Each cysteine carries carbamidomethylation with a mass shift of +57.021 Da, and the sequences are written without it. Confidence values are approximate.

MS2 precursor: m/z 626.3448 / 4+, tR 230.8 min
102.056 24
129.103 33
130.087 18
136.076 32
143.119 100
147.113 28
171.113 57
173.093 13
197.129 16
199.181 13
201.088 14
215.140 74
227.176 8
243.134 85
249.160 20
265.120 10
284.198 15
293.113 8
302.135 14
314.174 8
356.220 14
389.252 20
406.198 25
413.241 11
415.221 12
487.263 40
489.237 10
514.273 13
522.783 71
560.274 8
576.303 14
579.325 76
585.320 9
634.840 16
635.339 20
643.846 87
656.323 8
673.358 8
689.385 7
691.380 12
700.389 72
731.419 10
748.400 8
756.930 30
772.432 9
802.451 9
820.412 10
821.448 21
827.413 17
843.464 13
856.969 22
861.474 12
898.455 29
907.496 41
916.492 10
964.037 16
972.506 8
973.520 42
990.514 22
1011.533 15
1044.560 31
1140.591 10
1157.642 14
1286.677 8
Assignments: 147.113 = y1 +K, 389.252 = y3 +NK, 731.419 = y6 +ARD, 802.451 = y7 +A, 916.492 = y8 +N, 973.520 = y9 +G, 487.263 = y9(2+), 1044.560 = y10 +A, 522.783 = y10(2+), 1157.642 = y11 +L, 579.325 = y11(2+), 1286.677 = y12 +E, 643.846 = y12(2+), 700.389 = y13(2+) +L, 756.930 = y14(2+) +I, 821.448 = y15(2+) +E, 856.969 = y16(2+) +A, 907.496 = y17(2+) +T, 964.037 = y18(2+) +L, 171.113 = b2 +AV, 284.198 = b3 +L, 413.241 = b4 +E, 576.303 = b5 +Y, 689.385 = b6 +L, 861.474 = b8 +TA, 990.514 = b9 +E, 129.103 = y1-H2O, 130.087 = y1-NH3, 514.273 = y10-NH3(2+), 634.840 = y12-H2O(2+), 635.339 = y12-NH3(2+), 691.380 = y13-H2O(2+), 772.432 = b7-H2O, 843.464 = b8-H2O, 972.506 = b9-H2O, 143.119 = a2, 173.093 = internal TA, 197.129 = internal LT-H2O, 199.181 = internal IL-CO, 201.088 = internal AE, 215.140 = internal LT, 227.176 = internal IL, 243.134 = internal LE, 265.120 = internal EY-CO, 293.113 = internal EY, 302.135 = internal TAE, 314.174 = internal AEI, 356.220 = internal EIL, 406.198 = internal LEY, 415.221 = internal LTAE, 102.056 = immonium E, 136.076 = immonium Y
Candidate: AVLEYLTAEILELAGNAARDNKK
Certainty: 0.99
Mods: none
Formula: C110H184N30O36
Calculated mass: 2501.3490 Da
Mass error: +0.5 ppm
Matched intensity: 90%
Order not shown by the fragments: A1-V2, A18-D20, N21-K22

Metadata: Sample from Homo sapiens. Dissociation method: HCD.